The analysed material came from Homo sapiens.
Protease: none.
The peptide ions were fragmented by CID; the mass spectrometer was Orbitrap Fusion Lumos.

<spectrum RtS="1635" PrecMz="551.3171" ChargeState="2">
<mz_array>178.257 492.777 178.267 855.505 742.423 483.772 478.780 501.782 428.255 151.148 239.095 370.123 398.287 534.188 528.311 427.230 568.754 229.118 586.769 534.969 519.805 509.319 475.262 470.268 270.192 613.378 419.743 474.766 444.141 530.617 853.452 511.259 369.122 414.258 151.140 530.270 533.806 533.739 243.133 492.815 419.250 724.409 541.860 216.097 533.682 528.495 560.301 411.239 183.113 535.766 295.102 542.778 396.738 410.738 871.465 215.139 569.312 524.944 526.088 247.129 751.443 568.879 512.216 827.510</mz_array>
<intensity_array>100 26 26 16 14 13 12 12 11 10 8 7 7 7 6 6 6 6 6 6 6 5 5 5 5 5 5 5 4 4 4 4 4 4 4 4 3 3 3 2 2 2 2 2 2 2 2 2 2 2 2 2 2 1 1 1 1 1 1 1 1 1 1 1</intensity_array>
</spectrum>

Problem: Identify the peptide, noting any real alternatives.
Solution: RIKSQELEV
Probability: 0.99

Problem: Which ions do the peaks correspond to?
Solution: 229.12 y2-H2O, 247.13 y2, 270.19 b2, 398.29 b3, 419.25 b7-H2O++, 419.74 b7-NH3++, 428.26 b7++, 483.77 b8-H2O++, 492.78 b8++, 613.38 b5, 724.41 b6-H2O, 742.42 b6, 827.51 a7, 855.51 b7

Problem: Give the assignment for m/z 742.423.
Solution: Identity of m/z 742.423: b6 - the first 6 residues (RIKSQE), charge 1+.

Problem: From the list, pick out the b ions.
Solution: b2, b3, b5, b6, b7 and b8.

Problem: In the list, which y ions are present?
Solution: y2.

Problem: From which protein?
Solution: Cytoplasmic dynein 1 heavy chain 1 (DYNC1H1, Q14204), residues 3223 to 3231.